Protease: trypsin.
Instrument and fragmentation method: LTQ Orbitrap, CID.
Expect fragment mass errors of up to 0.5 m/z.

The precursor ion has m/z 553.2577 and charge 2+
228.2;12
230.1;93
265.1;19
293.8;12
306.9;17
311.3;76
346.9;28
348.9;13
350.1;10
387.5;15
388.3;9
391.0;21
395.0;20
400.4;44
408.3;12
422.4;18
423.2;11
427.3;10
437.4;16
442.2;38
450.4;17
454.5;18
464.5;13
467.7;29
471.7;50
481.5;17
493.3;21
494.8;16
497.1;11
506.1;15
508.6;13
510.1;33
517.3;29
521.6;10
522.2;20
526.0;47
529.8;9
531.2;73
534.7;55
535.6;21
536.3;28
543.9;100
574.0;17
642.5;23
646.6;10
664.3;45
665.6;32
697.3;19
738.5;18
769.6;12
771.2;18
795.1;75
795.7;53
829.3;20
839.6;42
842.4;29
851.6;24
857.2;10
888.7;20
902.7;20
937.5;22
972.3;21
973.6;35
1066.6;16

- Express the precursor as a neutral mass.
  1104.501 Da, the result of (m/z minus 1.00728) times 2.

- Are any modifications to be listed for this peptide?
  Yes. The peptide carries the following: oxidation on M2.

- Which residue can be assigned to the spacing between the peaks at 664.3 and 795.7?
  Measured gap 131.4 versus residue mass 131.0: a match to methionine (M).

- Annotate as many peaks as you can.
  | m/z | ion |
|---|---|
| 543.9 | precursor-H2O^2 |
| 311.3 | b2 |
| 795.7 | y7 |
| 471.7 | y8^2 |
| 664.3 | y6 |
| 442.2 | b3 |
| 642.5 | b5 |
| 902.7 | b7 |
| 464.5 | y4 |

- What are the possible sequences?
  YM(+15.99)MAELFGK
Confidence: fairly confident
Next best: n/a